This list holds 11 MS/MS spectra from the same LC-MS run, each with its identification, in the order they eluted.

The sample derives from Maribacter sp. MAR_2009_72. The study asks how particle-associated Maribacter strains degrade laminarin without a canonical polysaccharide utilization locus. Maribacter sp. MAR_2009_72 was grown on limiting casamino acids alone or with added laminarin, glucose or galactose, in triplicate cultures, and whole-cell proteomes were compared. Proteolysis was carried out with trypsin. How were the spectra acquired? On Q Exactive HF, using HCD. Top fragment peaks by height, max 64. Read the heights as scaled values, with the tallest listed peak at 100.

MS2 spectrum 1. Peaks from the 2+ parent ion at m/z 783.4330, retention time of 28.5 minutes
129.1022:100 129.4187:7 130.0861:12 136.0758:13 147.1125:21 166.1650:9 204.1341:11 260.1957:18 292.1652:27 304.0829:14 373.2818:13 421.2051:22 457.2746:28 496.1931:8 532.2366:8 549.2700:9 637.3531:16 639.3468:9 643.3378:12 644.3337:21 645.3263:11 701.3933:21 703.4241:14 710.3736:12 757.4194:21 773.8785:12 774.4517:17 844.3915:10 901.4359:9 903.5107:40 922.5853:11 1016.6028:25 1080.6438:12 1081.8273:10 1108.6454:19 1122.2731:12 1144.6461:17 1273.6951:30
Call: YKEQIEASKDIIK via the M+1 peak
Chance of being right: 99%
Lower-ranked matches: -
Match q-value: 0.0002
Observed mass: 1564.851 Da (M+1 peak)
Order not fixed by the main ion series: E6-A7, S8-D10
Interpreted peaks: 129.10 (y1-H2O), 130.09 (y1-NH3), 136.08 (immonium Y), 147.11 (y1), 260.20 (y2), 292.17 (b2), 373.28 (y3), 421.21 (b3), 532.24 (b4-NH3), 549.27 (b4), 637.35 (y11^2+), 644.33 (b5-H2O), 645.33 (b5-NH3), 701.39 (y12^2+), 703.42 (y6), 903.51 (y8), 1016.60 (y9), 1144.65 (y10), 1273.70 (y11)

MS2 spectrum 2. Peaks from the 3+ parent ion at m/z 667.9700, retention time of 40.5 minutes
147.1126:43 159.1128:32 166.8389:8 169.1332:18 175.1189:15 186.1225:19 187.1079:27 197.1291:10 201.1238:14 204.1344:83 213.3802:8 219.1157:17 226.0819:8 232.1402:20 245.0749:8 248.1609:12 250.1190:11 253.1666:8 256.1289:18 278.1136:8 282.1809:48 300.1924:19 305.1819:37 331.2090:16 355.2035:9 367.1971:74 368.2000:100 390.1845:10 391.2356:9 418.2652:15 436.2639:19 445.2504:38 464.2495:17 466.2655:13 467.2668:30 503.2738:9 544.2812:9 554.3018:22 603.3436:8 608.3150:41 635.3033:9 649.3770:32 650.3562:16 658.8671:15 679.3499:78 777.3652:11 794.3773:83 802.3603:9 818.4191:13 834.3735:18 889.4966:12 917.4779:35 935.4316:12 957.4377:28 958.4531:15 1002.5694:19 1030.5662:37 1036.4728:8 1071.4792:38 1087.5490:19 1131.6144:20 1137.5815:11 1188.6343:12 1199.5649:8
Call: VSSVDENAQNYDAYNVGR via the M+1 peak
Chance of being right: 98%
Lower-ranked matches: -
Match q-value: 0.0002
Observed mass: 2000.888 Da (M+1 peak)
Order not fixed by the main ion series: V1-S2, S3-A8
Interpreted peaks: 159.11 (a2), 175.12 (y1), 187.11 (b2), 232.14 (y2), 256.13 (b3-H2O), 331.21 (y3), 445.25 (y4), 608.32 (y5), 679.35 (y6), 794.38 (y7), 802.36 (b8), 957.44 (y8), 1071.48 (y9)

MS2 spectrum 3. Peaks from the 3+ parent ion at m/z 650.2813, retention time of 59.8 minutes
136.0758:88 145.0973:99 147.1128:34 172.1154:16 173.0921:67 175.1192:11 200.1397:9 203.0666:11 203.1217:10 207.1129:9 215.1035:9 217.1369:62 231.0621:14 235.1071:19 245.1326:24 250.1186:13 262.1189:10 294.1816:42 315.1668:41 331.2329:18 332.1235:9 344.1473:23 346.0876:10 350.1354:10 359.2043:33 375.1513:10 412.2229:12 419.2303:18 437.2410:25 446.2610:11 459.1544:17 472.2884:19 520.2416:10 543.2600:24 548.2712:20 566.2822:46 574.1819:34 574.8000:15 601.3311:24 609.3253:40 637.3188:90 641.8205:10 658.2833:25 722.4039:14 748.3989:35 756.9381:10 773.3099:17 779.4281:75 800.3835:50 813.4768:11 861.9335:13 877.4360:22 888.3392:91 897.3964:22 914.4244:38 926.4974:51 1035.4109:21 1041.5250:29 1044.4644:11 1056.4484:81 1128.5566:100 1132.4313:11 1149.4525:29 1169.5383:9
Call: KADPMDDDFNYAEE(me)FK
Chance of being right: 90%
Lower-ranked matches: -
Precursor mass error: +1.2 ppm
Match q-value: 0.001
Observed mass: 1947.822 Da
Order not fixed by the main ion series: K1-A2
Interpreted peaks: 136.08 (immonium Y), 147.11 (y1), 200.14 (b2), 203.07 (int(DD-CO)), 207.11 (int(YA-CO)), 231.06 (int(DD)), 235.11 (int(YA)), 262.12 (int(FN)), 294.18 (y2), 315.17 (b3), 344.15 (int(AEE(me))), 346.09 (int(DDD)), 412.22 (b4), 419.23 (y3-H2O), 437.24 (y3), 459.15 (int(DPMD)), 543.26 (b5), 548.27 (y4-H2O), 566.28 (y4), 574.18 (int(PMDDD)), 637.32 (y5), 658.28 (b6), 773.31 (b7), 800.38 (y6), 888.34 (b8), 897.40 (y7-NH3), 914.42 (y7), 1035.41 (b9), 1044.46 (y8-NH3), 1132.43 (b10-NH3), 1149.45 (b10)

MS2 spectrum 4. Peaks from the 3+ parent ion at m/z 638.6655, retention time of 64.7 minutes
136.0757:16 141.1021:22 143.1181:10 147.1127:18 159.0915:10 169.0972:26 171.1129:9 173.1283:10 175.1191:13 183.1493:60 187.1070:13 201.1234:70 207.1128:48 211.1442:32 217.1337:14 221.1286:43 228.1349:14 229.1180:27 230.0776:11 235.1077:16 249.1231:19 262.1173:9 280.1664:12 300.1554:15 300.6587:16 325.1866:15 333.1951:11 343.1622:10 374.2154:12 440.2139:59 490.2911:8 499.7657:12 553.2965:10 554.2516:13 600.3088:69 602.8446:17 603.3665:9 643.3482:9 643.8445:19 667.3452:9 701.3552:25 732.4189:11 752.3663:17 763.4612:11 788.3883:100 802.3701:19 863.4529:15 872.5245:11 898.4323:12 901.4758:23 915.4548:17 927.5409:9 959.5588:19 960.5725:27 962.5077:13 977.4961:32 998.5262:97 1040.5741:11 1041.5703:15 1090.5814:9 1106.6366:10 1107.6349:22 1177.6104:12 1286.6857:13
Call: TFNPLNDIPISTPEQAR via the M+1 peak
Chance of being right: 99%
Lower-ranked matches: -
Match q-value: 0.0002
Observed mass: 1912.975 Da (M+1 peak)
Order not fixed by the main ion series: T1-F2, N3-D7, P13-E14, Q15-A16
Interpreted peaks: 175.12 (y1), 221.13 (a2), 249.12 (b2), 300.66 (y5^2+), 325.19 (int(NPL)), 343.16 (int(LND)), 374.22 (y3), 440.21 (int(PLND)), 499.77 (y9^2+), 553.30 (int(PLNDI)), 600.31 (y5), 701.36 (y6), 788.39 (y7), 802.37 (b7), 898.43 (b8-NH3), 901.48 (y8), 915.45 (b8), 998.53 (y9)

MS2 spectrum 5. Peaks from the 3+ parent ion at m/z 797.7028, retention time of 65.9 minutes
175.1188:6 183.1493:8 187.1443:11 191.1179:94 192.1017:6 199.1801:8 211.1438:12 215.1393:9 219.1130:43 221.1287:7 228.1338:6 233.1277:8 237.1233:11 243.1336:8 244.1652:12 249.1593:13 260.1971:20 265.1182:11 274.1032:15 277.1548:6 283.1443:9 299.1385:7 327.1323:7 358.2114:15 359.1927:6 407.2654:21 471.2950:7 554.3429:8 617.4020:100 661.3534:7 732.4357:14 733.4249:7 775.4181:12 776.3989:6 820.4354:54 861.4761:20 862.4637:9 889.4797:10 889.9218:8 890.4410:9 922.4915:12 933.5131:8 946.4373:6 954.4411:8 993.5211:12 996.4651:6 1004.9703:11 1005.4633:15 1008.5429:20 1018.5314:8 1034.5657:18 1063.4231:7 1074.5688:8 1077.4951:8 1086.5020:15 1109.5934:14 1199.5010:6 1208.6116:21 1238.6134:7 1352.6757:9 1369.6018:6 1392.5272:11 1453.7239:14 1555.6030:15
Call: AFYTEMGHTNETFEDPLFLK via the M+1 peak
Chance of being right: 99%
Lower-ranked matches: -
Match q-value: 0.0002
Observed mass: 2390.087 Da (M+1 peak)
Order not fixed by the main ion series: A1-F2, M6-H8, N10-E11, P16-L17, L19-K20
Interpreted peaks: 183.15 (int(PL-CO)), 191.12 (a2), 211.14 (int(PL)), 219.11 (b2), 237.12 (int(YT-CO)), 260.20 (y2), 265.12 (int(YT)), 358.21 (int(PLF)), 407.27 (y3), 471.30 (int(PLFL)), 617.40 (y5), 732.44 (y6), 861.48 (y7), 889.92 (y15^2+), 954.44 (y16^2+), 996.47 (y17-NH3^2+), 1004.97 (y17^2+), 1005.46 (y17^2+ iso1), 1008.54 (y8), 1077.50 (y18-H2O^2+), 1086.50 (y18^2+), 1109.59 (y9), 1352.68 (y11), 1453.72 (y12)

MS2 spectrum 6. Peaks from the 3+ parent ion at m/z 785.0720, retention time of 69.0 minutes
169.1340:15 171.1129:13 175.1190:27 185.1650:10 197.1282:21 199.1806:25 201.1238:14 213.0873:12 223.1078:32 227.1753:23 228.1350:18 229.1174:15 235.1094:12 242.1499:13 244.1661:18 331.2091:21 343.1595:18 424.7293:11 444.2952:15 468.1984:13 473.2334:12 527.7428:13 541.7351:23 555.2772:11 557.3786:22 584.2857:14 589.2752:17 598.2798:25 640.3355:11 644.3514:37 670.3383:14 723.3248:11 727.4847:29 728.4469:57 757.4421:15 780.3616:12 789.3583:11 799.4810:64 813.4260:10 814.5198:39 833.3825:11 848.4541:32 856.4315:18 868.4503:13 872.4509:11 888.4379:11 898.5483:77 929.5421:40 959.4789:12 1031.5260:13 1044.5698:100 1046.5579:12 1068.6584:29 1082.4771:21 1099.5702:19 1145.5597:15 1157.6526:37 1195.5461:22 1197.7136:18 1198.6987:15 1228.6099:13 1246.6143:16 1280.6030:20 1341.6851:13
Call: SYPHHTPDFLIDDSGLLLGVR via the M+1 peak
Chance of being right: 99%
Lower-ranked matches: -
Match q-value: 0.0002
Observed mass: 2352.194 Da (M+1 peak)
Order not fixed by the main ion series: S1-T6, P7-D8, G15-L16, G19-V20
Interpreted peaks: 175.12 (y1), 223.11 (a2), 331.21 (y3), 444.30 (y4), 468.20 (b8^2+), 541.74 (b9^2+), 557.38 (y5), 589.28 (b10-H2O^2+), 598.28 (b10^2+), 723.32 (b6), 727.48 (y7), 814.52 (y8), 929.54 (y9), 1044.57 (y10), 1082.48 (b9), 1157.65 (y11), 1195.55 (b10)

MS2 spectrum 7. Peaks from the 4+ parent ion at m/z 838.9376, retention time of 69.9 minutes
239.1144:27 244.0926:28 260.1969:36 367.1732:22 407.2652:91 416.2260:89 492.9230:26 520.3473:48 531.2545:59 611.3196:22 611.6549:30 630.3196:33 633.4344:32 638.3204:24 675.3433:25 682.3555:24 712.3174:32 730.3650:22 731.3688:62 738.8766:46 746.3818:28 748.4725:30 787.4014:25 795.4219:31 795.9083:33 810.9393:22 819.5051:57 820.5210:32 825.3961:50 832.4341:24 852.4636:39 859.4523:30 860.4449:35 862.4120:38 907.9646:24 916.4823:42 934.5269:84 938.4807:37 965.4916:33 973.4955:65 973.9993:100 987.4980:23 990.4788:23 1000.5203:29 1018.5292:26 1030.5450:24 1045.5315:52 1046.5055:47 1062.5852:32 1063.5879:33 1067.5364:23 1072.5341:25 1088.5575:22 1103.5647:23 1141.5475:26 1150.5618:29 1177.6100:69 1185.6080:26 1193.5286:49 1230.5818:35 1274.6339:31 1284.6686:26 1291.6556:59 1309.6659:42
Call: NPDGTVLFRPGGHGALIENLNDQDADIIFIK via the M+3 peak
Chance of being right: 90%
Lower-ranked matches: NPDGTVLFRPGGHGALIEN(deam)LNDQDADIIFIK via the M+2 peak (10%)
The extra dalton could be deamidation or an isotope peak.
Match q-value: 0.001
Observed mass: 3351.721 Da (M+3 peak)
Order not fixed by the main ion series: N1-R9, P10-A15, I17-E18, I30-K31
Interpreted peaks, taking the likeliest candidate: 260.20 (y2), 407.27 (y3), 492.92 (b15^3+), 520.35 (y4), 611.32 (b18^3+), 611.65 (b18^3+ iso1), 633.43 (y5), 730.37 (b15-NH3^2+), 738.88 (b15^2+), 748.47 (y6), 795.42 (b16^2+), 819.51 (y7), 907.96 (b18-NH3^2+), 916.48 (b18^2+), 934.53 (y8), 973.50 (b19^2+), 974.00 (b19^2+ iso1), 1000.52 (b9), 1062.59 (y9), 1063.59 (y9 iso1), 1177.61 (y10), 1274.63 (y11-NH3), 1291.66 (y11)

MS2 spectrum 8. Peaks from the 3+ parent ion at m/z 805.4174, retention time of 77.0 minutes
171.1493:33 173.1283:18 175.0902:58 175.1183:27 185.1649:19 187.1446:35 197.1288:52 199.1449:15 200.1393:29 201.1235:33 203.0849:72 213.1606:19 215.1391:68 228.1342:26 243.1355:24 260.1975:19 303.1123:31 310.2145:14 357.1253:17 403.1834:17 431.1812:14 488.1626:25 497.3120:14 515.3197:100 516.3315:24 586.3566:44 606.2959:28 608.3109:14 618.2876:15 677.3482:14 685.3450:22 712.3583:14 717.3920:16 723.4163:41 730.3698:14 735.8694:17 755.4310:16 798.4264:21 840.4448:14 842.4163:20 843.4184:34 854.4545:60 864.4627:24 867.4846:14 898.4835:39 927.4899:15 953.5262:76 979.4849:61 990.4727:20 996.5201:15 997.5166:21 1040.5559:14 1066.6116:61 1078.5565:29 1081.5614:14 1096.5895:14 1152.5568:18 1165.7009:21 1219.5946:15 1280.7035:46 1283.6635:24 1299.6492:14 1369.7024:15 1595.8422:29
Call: MAMGNLSLSDIDVIVMHAPGTIK via the M+1 peak
Chance of being right: 99%
Lower-ranked matches: -
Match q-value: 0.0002
Observed mass: 2413.230 Da (M+1 peak)
Order not fixed by the main ion series: M1-A2, G4-L6, S7-L8, S9-I11, D12-V13, P19-T21, I22-K23
Interpreted peaks: 175.09 (a2), 185.16 (int(VI-CO)), 187.14 (int(TI-CO)), 197.13 (int(TI-H2O)), 200.14 (int(NL-CO)), 201.12 (y4-NH3^2+), 203.08 (b2), 213.16 (int(VI)), 215.14 (int(TI)), 228.13 (int(NL)), 260.20 (y2), 303.11 (int(MGN)), 403.18 (int(SLSD)), 488.16 (b5-NH3), 497.31 (y5-H2O), 515.32 (y5), 586.36 (y6), 723.42 (y7), 798.43 (y15^2+), 854.45 (y8), 898.48 (y17^2+), 953.53 (y9), 1040.56 (y20^2+), 1066.61 (y10), 1280.70 (y12), 1595.84 (y15)

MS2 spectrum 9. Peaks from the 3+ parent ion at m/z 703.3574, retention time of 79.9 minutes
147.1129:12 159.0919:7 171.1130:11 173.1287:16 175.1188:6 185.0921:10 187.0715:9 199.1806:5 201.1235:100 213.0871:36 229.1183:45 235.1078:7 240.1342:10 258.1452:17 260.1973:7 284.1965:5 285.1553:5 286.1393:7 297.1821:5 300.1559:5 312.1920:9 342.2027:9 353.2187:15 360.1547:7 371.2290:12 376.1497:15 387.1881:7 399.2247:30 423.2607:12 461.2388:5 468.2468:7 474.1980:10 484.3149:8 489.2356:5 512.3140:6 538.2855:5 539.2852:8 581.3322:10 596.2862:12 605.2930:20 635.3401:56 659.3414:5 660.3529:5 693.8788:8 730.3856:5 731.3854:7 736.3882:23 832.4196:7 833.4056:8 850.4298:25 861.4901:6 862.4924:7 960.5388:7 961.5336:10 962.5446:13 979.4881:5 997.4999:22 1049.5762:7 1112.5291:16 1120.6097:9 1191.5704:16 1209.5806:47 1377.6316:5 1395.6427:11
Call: DIIGLSLGEPDFNTPDYIK via the M+1 peak
Chance of being right: 99%
Lower-ranked matches: -
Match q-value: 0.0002
Observed mass: 2107.050 Da (M+1 peak)
Order not fixed by the main ion series: D1-I2, L5-L7, G8-E9
Interpreted peaks: 147.11 (y1), 171.11 (int(IG)), 185.09 (int(PD-CO)), 187.07 (int(GE)), 201.12 (a2), 213.09 (int(PD)), 229.12 (b2), 240.13 (int(GLS-H2O)), 258.15 (int(GLS)), 260.20 (y2), 284.20 (int(IIG)), 300.16 (int(LGE)), 342.20 (b3), 360.15 (int(PDF)), 371.23 (a4), 376.15 (int(PDY)), 387.19 (int(SLGE)), 399.22 (b4), 423.26 (y3), 474.20 (int(PDFN)), 489.24 (int(PDYI)), 538.29 (y4), 539.29 (y4 iso1), 581.33 (b6-H2O), 596.29 (y10-H2O^2+), 605.29 (y10^2+), 635.34 (y5), 736.39 (y6), 832.42 (y7-H2O), 833.41 (y7-NH3), 850.43 (y7), 979.49 (y8-H2O), 997.50 (y8), 1112.53 (y9), 1191.57 (y10-H2O), 1209.58 (y10), 1377.63 (y12-H2O), 1395.64 (y12)

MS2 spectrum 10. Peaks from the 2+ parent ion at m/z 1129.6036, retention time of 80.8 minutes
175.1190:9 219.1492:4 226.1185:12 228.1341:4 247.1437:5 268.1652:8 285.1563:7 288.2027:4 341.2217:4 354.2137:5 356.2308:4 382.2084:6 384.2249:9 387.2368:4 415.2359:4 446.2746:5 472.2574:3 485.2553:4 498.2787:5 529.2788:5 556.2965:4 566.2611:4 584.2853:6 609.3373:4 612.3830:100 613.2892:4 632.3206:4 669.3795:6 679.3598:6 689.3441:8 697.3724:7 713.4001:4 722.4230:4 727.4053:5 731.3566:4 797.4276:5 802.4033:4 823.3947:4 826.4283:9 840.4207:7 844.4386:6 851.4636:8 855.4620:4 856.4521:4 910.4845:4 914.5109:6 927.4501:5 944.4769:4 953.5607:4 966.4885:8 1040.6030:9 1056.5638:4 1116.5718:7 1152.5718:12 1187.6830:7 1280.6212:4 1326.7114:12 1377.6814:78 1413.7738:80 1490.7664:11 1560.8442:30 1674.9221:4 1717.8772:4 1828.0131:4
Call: LAMGGPGLFPEFSILDPQVIR via the M+1 peak
Chance of being right: 99%
Lower-ranked matches: -
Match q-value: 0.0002
Observed mass: 2257.193 Da (M+1 peak)
Order not fixed by the main ion series: L1-G5, P6-G7, P10-E11, S13-L15, P17-V19
Interpreted peaks: 175.12 (y1), 226.12 (int(PQ)), 228.13 (int(QV)), 268.17 (int(PGL)), 288.20 (y2), 415.24 (int(PGLF)), 584.29 (b7), 612.38 (y5), 669.38 (a8), 679.36 (b8-H2O), 697.37 (b8), 727.41 (y6), 826.43 (b9-H2O), 844.44 (b9), 914.51 (y16^2+), 1040.60 (y9), 1187.68 (y10), 1413.77 (y12), 1560.84 (y13), 1828.01 (y16)

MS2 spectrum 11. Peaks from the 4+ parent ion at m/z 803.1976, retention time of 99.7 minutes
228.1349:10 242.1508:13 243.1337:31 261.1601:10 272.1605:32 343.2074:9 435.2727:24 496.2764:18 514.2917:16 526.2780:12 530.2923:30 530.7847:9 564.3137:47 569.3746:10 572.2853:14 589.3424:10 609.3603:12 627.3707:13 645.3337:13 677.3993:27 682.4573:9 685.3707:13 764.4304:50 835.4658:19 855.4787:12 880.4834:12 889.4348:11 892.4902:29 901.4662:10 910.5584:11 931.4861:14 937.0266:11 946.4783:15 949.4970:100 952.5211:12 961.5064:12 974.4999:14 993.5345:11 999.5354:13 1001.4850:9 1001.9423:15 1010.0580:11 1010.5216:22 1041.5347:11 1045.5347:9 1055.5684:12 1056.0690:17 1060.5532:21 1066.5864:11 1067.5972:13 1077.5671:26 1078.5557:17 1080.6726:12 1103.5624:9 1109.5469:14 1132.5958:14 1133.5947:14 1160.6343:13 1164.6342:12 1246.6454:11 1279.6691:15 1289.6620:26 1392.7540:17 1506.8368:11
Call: SLALELLDLKDKGYQALFLQGGASLEFLR via the M+1 peak
Chance of being right: 98%
Lower-ranked matches: -
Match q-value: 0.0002
Observed mass: 3208.761 Da (M+1 peak)
Order not fixed by the main ion series: S1-A3, L4-E5, L7-D8, L9-D11, K12-F18, F27-R29
Interpreted peaks: 242.15 (int(LQ)), 243.13 (int(LE)), 261.16 (int(LF)), 272.16 (b3), 435.27 (y3), 496.28 (b5-H2O), 514.29 (b5), 564.31 (y4), 609.36 (b6-H2O), 627.37 (b6), 677.40 (y5), 764.43 (y6), 835.47 (y7), 855.48 (b8), 892.49 (y8), 931.49 (y9-H2O), 949.50 (y9), 999.54 (y18^2+), 1010.06 (b18^2+), 1060.55 (y10-NH3), 1066.59 (b19^2+), 1077.57 (y10)